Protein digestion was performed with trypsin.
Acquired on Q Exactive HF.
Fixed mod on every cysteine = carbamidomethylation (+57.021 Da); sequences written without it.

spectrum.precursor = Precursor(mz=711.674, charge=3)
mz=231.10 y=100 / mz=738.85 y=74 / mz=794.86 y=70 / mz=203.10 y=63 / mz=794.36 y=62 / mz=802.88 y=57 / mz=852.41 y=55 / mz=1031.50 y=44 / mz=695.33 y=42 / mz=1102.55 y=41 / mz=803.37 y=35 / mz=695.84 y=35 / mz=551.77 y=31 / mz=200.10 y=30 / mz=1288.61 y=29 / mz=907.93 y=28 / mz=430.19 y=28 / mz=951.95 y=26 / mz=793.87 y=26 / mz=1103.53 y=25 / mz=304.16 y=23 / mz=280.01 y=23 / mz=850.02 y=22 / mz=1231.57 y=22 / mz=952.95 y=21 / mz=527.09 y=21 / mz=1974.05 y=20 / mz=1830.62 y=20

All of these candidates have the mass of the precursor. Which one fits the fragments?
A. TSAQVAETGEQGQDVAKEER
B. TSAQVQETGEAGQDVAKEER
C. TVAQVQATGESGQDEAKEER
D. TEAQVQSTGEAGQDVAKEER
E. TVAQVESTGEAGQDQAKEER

Candidate D: TEAQVQSTGEAGQDVAKEER.

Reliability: confident
Peak identities: 231.10 is b2, 738.85 is y14²⁺, 794.86 is y15-NH3²⁺ iso1, 203.10 is a2, 794.36 is y15-NH3²⁺, 802.88 is y15²⁺, 852.41 is y16²⁺, 1031.50 is y9, 695.33 is y13²⁺, 1102.55 is y10, 551.77 is y10²⁺, 200.10 is AQ internal, 1288.61 is y12, 907.93 is y17-NH3²⁺, 430.19 is b4, 951.95 is y18²⁺, 793.87 is y15-H2O²⁺, 304.16 is y2, 1231.57 is y11